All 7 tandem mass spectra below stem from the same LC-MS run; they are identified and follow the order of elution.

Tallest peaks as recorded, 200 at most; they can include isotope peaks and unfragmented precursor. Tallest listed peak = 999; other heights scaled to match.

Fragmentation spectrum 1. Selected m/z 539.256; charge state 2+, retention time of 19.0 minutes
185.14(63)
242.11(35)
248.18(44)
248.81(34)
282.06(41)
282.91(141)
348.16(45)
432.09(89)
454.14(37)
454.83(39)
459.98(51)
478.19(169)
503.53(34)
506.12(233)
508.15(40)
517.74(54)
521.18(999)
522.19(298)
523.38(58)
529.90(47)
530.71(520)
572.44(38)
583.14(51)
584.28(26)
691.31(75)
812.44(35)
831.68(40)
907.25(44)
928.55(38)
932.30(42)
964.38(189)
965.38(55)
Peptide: IGSENVDDTK
Confidence in the match: 99%
Mods: none | Theoretical neutral mass: 1076.4986 Da | Explained intensity: 32% | Cleavages seen: 5 of 9 | Neutral mass: 1076.497 Da
Peak annotations:
530.71  p-H2O²⁺
964.38  y9
478.19  y4
691.31  y6
965.38  y9 13C
907.25  y8
248.18  y2
454.14  y8²⁺
812.44  b8-H2O

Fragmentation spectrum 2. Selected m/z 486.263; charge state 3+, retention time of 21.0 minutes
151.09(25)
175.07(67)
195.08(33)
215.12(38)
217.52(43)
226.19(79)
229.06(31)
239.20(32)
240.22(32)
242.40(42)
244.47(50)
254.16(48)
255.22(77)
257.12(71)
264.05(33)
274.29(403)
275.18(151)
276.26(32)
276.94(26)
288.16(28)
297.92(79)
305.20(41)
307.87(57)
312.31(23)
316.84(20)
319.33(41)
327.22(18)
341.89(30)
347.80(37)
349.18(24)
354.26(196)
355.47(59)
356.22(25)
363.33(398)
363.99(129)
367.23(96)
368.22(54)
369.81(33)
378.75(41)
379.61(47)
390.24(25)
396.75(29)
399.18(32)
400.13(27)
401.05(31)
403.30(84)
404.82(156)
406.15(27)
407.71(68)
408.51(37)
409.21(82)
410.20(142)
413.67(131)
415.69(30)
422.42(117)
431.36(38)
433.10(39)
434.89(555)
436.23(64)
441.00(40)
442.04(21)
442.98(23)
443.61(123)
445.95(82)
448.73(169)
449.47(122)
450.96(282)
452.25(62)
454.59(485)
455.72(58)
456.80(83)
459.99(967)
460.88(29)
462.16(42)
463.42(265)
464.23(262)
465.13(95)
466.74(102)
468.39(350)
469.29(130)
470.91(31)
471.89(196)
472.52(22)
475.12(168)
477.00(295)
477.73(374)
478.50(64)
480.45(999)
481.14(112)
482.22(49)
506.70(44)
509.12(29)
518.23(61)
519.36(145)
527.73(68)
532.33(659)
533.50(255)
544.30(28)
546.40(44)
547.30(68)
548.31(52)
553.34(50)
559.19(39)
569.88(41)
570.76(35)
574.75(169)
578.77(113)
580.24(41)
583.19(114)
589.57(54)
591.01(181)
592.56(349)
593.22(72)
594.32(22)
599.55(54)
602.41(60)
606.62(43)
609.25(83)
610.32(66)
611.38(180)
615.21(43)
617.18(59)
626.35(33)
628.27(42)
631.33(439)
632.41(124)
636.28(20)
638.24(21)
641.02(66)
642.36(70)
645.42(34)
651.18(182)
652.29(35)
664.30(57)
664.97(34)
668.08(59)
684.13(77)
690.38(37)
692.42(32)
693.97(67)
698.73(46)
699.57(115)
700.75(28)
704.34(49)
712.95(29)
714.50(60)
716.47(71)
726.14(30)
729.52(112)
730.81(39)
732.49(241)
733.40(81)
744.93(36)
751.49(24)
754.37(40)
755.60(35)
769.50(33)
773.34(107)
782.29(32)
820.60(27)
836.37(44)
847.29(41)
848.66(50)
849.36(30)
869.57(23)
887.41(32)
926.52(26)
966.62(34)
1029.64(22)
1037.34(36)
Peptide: RPIDKDTVEEVR
Confidence in the match: 99%
Mods: none | Theoretical neutral mass: 1455.7682 Da | Explained intensity: 33% | Cleavages seen: 8 of 11 | From protein: Nucleic acid-binding protein (B2M23_19045, A0A0U3G7Z9) | Protein's organism: Eubacterium limosum | Neutral mass: 1455.767 Da
Peak annotations:
480.45  p-H2O³⁺
532.33  y4
454.59  b8-H2O²⁺
631.33  y5
274.29  y2
363.33  b6²⁺
592.56  b10²⁺
463.42  b8²⁺
533.50  y4 13C
732.49  y6
354.26  b6-H2O²⁺
651.18  y11²⁺
404.82  b7-H2O²⁺
413.67  b7²⁺
632.41  y5 13C
367.23  b3
403.30  y3
733.40  y6 13C
254.16  b2

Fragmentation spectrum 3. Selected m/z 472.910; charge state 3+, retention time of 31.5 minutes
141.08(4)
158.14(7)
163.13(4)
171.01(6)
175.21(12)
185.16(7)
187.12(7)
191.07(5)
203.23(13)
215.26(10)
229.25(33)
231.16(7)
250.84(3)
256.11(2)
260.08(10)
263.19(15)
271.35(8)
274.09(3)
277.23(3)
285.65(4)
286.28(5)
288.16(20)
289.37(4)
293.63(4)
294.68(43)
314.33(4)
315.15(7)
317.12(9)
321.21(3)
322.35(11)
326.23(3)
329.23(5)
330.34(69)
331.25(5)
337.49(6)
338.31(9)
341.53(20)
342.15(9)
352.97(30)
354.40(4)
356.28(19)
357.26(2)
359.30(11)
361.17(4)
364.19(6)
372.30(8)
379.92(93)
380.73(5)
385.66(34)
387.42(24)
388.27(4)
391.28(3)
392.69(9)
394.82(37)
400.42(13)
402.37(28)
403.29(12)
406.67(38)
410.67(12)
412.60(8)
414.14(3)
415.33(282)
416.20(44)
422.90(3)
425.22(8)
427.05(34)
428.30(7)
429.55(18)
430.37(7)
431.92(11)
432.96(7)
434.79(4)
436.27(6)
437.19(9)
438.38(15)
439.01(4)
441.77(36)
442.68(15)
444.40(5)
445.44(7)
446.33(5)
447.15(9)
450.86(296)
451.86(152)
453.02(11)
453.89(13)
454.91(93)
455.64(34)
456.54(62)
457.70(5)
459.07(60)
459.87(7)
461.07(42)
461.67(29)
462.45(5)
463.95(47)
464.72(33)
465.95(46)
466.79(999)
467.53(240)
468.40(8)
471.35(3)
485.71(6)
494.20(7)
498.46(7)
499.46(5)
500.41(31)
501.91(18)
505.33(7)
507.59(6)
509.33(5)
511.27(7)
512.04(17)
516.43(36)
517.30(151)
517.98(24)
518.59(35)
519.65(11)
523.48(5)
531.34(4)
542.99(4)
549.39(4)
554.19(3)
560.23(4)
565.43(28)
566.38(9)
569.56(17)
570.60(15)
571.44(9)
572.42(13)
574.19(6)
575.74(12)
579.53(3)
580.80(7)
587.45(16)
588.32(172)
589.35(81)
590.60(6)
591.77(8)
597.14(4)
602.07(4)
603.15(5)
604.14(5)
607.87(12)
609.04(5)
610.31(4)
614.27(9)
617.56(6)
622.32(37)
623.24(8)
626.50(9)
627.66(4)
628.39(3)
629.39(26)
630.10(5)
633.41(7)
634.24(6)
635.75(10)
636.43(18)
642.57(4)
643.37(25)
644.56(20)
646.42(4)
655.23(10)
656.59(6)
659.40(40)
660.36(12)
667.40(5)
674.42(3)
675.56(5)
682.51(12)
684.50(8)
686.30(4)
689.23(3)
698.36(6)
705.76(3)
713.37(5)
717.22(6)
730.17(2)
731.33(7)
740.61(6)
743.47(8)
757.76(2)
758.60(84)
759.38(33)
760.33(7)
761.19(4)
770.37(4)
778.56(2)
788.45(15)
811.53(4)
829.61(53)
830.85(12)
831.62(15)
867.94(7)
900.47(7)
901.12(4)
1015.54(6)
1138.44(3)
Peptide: MAAIIEEAADNIR
Confidence in the match: 99%
Mods: none | Theoretical neutral mass: 1415.7079 Da | Explained intensity: 45% | Cleavages seen: 8 of 12 | From protein: Histidinol dehydrogenase (hisD, A0AAC9QSJ8) | Protein's organism: Eubacterium limosum | Neutral mass: 1415.708 Da
Peak annotations:
466.79  p-H2O³⁺
415.33  b8²⁺
588.32  y5
517.30  y4
379.92  b7²⁺
758.60  b7
589.35  y5 13C
330.34  y6²⁺
294.68  y5²⁺
659.40  y6
394.82  y7²⁺
441.77  b9-H2O²⁺
500.41  b5
402.37  y3
565.43  b11²⁺
629.39  b6
643.37  y12²⁺
660.36  y6 13C

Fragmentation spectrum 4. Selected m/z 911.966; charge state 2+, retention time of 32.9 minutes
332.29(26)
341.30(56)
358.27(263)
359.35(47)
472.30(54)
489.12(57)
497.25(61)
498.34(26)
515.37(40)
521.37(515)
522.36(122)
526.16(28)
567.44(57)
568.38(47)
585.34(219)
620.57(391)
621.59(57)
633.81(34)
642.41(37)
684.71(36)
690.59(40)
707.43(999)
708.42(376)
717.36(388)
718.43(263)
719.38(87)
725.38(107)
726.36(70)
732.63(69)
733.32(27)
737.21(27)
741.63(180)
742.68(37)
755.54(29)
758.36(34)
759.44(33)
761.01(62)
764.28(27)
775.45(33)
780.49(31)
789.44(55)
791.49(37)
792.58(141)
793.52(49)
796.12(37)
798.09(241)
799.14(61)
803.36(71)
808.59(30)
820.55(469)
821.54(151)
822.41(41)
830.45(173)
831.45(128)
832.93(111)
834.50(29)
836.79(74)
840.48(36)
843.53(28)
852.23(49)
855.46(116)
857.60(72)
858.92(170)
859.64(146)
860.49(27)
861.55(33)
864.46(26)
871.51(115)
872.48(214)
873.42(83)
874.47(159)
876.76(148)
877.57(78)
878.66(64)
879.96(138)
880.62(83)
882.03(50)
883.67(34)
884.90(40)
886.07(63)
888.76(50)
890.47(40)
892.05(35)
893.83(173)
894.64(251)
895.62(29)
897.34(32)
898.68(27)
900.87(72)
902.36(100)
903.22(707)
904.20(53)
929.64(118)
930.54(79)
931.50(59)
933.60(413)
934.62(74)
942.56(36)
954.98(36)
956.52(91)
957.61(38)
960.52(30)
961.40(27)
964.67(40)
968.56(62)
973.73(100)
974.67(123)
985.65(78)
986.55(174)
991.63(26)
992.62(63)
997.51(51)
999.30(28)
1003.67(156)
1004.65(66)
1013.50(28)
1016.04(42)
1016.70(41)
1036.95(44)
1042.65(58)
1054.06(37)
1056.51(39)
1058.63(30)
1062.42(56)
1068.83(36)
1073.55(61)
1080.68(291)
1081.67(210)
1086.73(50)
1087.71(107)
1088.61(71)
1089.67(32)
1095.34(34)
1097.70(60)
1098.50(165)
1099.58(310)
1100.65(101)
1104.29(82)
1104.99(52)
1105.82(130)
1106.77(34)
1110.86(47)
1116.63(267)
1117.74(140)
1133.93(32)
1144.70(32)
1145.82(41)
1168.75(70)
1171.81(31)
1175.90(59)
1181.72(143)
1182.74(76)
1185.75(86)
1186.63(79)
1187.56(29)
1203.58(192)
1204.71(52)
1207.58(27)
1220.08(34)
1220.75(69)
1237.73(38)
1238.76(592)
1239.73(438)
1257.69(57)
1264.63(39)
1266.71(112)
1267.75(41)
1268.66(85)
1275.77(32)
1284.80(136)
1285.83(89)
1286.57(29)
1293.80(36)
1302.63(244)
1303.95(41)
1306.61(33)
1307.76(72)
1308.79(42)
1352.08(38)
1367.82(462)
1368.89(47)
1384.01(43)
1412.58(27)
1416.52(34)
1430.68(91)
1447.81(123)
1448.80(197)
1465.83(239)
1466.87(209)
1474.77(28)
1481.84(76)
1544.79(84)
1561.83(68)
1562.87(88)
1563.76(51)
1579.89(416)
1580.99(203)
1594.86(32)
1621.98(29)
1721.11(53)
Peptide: LDLNEGTM(+15.99)ILSVYNPK
Confidence in the match: 99%
Mods: oxidation on M8 | Theoretical neutral mass: 1821.9183 Da | Explained intensity: 57% | Cleavages seen: 14 of 15 | Neutral mass: 1821.917 Da
Peak annotations:
707.43  y6
903.22  p-H2O²⁺
1238.76  y11
521.37  y4
820.55  y7
1367.82  y12
1239.73  y11 13C
1579.89  b14
933.60  y8
620.57  y5
708.42  y6 13C
1099.58  b10-NH3
1080.68  y9
1116.63  b10
358.27  y3
1302.63  b12
798.09  y14²⁺
1465.83  b13
585.34  b5
872.48  b8-H2O
1081.67  y9 13C
1466.87  b13 13C
1580.99  b14 13C
1448.80  b13-NH3
1203.58  b11
741.63  y13²⁺
986.55  b9-NH3
1003.67  b9
821.54  y7 13C
1181.72  y10
1117.74  b10 13C
1284.80  b12-H2O
1447.81  b13-H2O
522.36  y4 13C
855.46  y15²⁺
725.38  b7-H2O
1100.65  b10-NH3 13C
1285.83  b12-H2O 13C
1562.87  b14-NH3
1185.75  b11-H2O
985.65  b9-H2O
1481.84  y13
1182.74  y10 13C
934.62  y8 13C
1220.75  y11-H2O
1561.83  b14-H2O
1004.65  b9 13C
567.44  b5-H2O
621.59  y5 13C
341.30  y3-NH3
1204.71  b11 13C
1563.76  b14-NH3 13C
1368.89  y12 13C
359.35  y3 13C
890.47  b8
642.41  b6
1594.86  y14

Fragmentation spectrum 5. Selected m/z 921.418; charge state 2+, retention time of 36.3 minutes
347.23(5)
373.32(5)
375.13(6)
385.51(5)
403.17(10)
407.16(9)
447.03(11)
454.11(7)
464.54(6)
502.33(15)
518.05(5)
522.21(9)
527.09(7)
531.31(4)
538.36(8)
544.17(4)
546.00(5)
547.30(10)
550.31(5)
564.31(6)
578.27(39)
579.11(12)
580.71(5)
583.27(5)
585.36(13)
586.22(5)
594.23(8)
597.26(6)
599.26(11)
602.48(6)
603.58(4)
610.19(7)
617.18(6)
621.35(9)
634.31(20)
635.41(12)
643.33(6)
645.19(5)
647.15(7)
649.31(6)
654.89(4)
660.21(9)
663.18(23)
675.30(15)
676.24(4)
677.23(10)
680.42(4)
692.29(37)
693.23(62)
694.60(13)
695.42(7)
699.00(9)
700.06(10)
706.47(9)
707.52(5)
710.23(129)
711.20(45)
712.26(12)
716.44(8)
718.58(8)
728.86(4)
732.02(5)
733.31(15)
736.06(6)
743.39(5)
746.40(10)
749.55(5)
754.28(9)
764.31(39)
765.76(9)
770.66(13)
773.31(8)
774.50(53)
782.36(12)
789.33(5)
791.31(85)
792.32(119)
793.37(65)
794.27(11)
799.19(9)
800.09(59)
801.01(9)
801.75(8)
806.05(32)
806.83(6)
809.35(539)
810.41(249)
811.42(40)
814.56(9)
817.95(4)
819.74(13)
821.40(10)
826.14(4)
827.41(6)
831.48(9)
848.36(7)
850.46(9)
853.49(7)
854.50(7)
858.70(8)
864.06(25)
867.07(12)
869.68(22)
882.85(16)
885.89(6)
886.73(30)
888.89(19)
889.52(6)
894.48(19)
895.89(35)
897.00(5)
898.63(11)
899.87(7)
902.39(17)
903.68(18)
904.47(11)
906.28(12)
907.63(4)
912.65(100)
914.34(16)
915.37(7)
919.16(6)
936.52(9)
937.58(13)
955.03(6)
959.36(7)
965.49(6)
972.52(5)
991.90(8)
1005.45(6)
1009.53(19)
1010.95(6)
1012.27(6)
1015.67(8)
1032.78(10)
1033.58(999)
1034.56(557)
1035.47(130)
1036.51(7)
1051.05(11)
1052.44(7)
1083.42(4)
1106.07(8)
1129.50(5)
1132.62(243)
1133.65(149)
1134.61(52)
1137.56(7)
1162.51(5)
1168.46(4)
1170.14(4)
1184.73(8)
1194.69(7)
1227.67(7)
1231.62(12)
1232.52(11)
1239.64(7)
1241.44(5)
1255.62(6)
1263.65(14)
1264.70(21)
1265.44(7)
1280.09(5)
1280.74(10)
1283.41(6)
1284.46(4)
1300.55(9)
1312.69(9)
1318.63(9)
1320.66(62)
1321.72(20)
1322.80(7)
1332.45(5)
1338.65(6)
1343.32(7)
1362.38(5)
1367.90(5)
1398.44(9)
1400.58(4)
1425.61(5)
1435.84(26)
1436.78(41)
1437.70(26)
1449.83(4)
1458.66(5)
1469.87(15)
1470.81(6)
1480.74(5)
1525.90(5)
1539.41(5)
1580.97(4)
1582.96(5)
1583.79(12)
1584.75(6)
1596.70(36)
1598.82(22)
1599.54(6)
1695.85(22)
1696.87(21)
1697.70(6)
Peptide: DQYDGMVPDDFDALLK
Confidence in the match: 99%
Mods: none | Theoretical neutral mass: 1840.8189 Da | Explained intensity: 65% | Cleavages seen: 7 of 15 | Neutral mass: 1840.821 Da
Peak annotations:
1033.58  y9
1034.56  y9 13C
809.35  b7
810.41  b7 13C
1132.62  y10
1133.65  y10 13C
710.23  b6
792.32  b7-NH3
912.65  p-H2O²⁺
791.31  b7-H2O
793.37  b7-NH3 13C
1320.66  y12
693.23  b6-NH3
800.09  y14²⁺
711.20  b6 13C
692.29  b6-H2O
1435.84  y13
864.06  y15²⁺
1598.82  y14
1695.85  b15
1696.87  b15 13C
1321.72  y12 13C

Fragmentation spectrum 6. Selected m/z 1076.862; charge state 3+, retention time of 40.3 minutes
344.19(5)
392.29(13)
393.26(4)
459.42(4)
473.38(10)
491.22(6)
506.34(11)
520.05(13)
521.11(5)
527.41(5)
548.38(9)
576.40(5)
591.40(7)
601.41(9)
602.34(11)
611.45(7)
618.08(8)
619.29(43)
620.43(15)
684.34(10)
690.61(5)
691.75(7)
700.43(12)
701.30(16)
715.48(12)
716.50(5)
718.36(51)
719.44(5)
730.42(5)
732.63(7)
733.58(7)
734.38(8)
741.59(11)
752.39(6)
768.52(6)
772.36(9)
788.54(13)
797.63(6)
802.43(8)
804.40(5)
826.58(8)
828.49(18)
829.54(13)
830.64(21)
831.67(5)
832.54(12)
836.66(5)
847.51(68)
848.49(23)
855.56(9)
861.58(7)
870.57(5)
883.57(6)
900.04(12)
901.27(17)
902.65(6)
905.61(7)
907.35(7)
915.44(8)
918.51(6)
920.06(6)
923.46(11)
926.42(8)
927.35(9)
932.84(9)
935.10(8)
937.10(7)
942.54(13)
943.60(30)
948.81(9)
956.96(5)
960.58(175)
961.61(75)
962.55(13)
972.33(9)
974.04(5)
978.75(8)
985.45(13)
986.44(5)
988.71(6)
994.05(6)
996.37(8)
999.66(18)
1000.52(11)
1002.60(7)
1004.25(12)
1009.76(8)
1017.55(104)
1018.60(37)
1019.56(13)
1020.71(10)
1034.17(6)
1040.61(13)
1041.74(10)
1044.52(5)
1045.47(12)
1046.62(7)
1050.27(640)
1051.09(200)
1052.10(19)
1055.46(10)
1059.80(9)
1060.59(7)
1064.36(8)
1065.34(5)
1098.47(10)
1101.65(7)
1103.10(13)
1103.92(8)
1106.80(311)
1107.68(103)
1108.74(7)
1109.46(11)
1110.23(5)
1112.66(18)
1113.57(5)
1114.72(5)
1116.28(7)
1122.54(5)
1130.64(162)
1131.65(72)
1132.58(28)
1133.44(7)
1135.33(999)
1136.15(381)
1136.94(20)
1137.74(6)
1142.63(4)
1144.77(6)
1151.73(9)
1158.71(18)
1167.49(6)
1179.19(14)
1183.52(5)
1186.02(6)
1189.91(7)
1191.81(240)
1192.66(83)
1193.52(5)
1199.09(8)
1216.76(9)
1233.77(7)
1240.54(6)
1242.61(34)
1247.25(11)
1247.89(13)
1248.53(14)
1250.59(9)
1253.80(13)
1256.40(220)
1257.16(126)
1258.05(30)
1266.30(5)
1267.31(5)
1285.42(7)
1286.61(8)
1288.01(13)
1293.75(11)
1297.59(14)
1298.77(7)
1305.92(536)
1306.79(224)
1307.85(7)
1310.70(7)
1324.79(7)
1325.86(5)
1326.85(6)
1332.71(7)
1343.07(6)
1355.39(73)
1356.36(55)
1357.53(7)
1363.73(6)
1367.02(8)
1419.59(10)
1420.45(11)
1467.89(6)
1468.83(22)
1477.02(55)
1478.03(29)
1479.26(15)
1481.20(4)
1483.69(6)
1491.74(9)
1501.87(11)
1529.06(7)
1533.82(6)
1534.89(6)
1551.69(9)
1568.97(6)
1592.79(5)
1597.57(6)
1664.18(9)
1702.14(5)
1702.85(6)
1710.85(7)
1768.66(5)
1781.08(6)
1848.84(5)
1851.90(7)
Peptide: YIDQVVELGIPYELNTMVLDMEDKGDTK
Confidence in the match: 90%
Mods: none | Theoretical neutral mass: 3227.5618 Da | Explained intensity: 59% | Cleavages seen: 8 of 27 | Neutral mass: 3227.564 Da
Peak annotations:
1135.33  y20²⁺
1050.27  y18²⁺
1305.92  y23²⁺
1106.80  y19²⁺
1191.81  y21²⁺
1256.40  y22²⁺
960.58  b8
1130.64  b10
1017.55  b9
961.61  b8 13C
1355.39  y24²⁺
1131.65  b10 13C
847.51  b7
1477.02  y26²⁺
718.36  b6
619.29  b5
1018.60  b9 13C
943.60  b8-NH3
848.49  b7 13C
620.43  b5 13C
719.44  b6 13C

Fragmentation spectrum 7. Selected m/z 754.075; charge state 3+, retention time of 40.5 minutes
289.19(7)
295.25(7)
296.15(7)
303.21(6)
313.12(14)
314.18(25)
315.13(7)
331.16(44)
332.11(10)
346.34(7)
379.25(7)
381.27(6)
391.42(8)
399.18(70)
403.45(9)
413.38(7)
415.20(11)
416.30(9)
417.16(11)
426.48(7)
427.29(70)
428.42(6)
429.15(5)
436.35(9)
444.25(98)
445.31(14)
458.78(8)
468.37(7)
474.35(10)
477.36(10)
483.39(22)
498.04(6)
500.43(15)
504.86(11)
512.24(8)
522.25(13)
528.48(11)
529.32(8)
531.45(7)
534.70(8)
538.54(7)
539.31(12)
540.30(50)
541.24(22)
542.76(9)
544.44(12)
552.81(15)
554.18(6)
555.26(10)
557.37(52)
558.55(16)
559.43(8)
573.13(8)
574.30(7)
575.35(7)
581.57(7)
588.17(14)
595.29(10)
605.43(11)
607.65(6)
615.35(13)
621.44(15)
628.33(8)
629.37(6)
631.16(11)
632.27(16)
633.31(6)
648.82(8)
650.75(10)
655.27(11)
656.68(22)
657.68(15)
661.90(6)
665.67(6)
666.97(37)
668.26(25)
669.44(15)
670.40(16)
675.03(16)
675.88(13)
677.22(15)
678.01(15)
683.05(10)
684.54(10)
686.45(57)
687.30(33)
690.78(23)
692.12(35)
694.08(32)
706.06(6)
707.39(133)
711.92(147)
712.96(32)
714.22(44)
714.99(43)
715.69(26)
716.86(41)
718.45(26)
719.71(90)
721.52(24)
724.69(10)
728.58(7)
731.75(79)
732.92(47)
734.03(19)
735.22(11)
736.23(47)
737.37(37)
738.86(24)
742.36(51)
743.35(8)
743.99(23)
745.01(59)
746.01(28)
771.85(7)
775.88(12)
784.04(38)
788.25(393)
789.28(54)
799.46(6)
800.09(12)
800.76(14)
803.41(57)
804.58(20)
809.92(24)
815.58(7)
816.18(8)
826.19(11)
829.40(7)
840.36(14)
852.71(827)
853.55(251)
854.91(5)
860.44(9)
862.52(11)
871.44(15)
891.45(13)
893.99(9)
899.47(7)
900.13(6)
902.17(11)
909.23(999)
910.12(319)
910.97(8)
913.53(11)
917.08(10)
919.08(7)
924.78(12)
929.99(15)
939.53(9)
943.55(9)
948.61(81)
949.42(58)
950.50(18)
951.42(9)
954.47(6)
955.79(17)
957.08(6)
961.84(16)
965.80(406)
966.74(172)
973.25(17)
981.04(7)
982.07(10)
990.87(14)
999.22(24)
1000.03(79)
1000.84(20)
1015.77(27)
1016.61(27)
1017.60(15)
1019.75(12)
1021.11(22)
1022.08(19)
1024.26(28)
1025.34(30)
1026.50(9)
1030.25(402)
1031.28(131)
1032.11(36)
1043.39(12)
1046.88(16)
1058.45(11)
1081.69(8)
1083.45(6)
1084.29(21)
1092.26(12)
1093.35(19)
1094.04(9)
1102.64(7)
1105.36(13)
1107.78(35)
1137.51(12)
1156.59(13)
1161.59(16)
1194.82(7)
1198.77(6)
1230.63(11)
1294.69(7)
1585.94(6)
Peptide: SNELLEFDVIAEALIEKAQK
Confidence in the match: 90%
Mods: none | Theoretical neutral mass: 2259.1998 Da | Explained intensity: 49% | Cleavages seen: 6 of 19 | Neutral mass: 2259.203 Da
Peak annotations:
909.23  y16²⁺
852.71  y15²⁺
965.80  y17²⁺
1030.25  y18²⁺
788.25  y14²⁺
707.39  b13-H2O²⁺
444.25  b4
948.61  b8
427.29  b4-NH3
949.42  b8 13C
686.45  b6
557.37  b5
540.30  b5-NH3
331.16  b3
687.30  b6 13C
314.18  b3-NH3
541.24  b5-NH3 13C
558.55  b5 13C
445.31  b4 13C
428.42  b4-NH3 13C

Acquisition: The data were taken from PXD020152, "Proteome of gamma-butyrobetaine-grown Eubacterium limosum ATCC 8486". Sample from Eubacterium limosum. The sample: strain: ATCC 8486; genome: CP019962.1; material: cells; treatment: gamma-butyrobetaine as growth substrate; dose: 50 mM; medium: defined anaerobic low salt medium. The digesting enzyme was trypsin. Instrument of acquisition: Orbitrap Fusion. Expect fragment mass errors of up to 0.5 m/z.